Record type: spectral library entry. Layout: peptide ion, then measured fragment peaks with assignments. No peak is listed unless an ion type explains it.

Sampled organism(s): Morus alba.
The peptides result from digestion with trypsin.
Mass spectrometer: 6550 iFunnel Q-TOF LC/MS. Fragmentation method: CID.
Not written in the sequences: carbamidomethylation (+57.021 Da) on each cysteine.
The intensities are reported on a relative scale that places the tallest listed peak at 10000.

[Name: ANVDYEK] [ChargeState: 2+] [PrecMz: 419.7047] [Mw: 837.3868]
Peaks
84.0801 (2860) = imm. K-NH3
101.1063 (2037) = imm. K
136.0729 (1254) = imm. Y
147.1108 (5346) = y1
158.0894 (1605) = a2
186.0846 (10000) = b2
276.1522 (1206) = y2
383.1516 (1643) = b4-NH3
410.6877 (1086) = p-H2O++
411.1841 (1338) = p-NH3++
439.2183 (5459) = y3
554.2426 (5243) = y4
653.3160 (8460) = y5
675.2618 (1795) = b6-NH3
750.3400 (1993) = y6-NH3
767.3660 (2587) = y6
Match confidence: 90%

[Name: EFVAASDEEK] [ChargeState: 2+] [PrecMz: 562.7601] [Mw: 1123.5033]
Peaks
72.0804 (10000) = imm. V
120.0790 (1215) = imm. F
143.0810 (1366) = internal AA
147.1120 (1432) = y1
249.1223 (5107) = a2
259.1075 (3533) = b2-H2O
277.1169 (1901) = b2
358.1749 (4629) = b3-H2O
376.1837 (2437) = b3
424.6977 (1251) = y8++
429.2126 (2252) = b4-H2O
461.1499 (770) = internal SDEE
500.2505 (1069) = b5-H2O
607.2521 (4709) = y5
749.3265 (6479) = y7
Match confidence: 99%

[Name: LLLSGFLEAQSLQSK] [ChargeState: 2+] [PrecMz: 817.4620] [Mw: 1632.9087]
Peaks
86.0958 (8981) = imm. L/I
120.0786 (2065) = imm. F
199.1785 (10000) = a2
201.1214 (2490) = internal LS
227.1743 (9696) = b2
234.1415 (3168) = y2
314.2081 (2890) = internal LLS
340.2590 (5930) = b3
427.2979 (2126) = b4
631.3782 (2799) = b6
704.3735 (7902) = y13++
808.9476 (3173) = p-NH3++
890.4673 (3501) = y8
1150.6016 (5652) = y10
1207.6310 (3488) = y11
1294.6565 (6459) = y12
Match confidence: 99%

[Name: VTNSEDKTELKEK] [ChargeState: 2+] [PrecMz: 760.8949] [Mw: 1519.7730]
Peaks
84.0791 (6336) = imm. K-NH3
129.1015 (5127) = y1-H2O
276.1525 (9811) = y2
402.1906 (3827) = b4
474.2188 (2472) = internal EDKT
517.3298 (4273) = y4
559.2675 (7975) = b10++
646.3718 (3102) = y5
687.8340 (5061) = b12++
751.8765 (10000) = p-H2O++
752.3682 (8551) = p-NH3++
875.4055 (3067) = b8
Match confidence: 98%

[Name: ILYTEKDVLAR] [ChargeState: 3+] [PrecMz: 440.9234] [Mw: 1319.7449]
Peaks
72.0798 (499) = imm. V
86.0957 (10000) = imm. L/I
199.1798 (3618) = a2
227.1745 (2157) = b2
229.1337 (627) = y2-NH3
351.2166 (706) = y6++
359.2408 (986) = y3
466.2570 (493) = y8++
547.7962 (7417) = y9++
604.3394 (3132) = y10++
604.8394 (3516) = y10++ isotope
Match confidence: 99%